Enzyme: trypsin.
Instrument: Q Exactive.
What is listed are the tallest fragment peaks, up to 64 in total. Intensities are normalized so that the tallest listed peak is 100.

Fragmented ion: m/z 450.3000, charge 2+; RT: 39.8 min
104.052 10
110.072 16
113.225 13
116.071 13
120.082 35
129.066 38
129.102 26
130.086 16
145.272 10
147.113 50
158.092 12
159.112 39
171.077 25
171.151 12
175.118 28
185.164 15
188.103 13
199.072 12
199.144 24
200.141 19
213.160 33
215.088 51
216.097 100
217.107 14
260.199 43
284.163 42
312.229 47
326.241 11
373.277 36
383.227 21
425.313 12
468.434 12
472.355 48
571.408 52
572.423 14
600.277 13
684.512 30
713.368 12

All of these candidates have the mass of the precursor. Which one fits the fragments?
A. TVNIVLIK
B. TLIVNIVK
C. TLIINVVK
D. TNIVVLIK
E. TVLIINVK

D, i.e. TNIVVLIK. For the b and y ions, the match counts are 4 for A, 1 for B, 1 for C, 7 for D and 1 for E.

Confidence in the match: secure
Peaks accounted for:
b2 216.097
y5 571.408
y1 147.113
y4 472.355
int IVV 312.229
y2 260.199
y3 373.277
y6 684.512
y1-H2O 129.102
y1-NH3 130.086
a2 188.103
b2-NH3 199.072
int IVVL 425.313
int VLI 326.241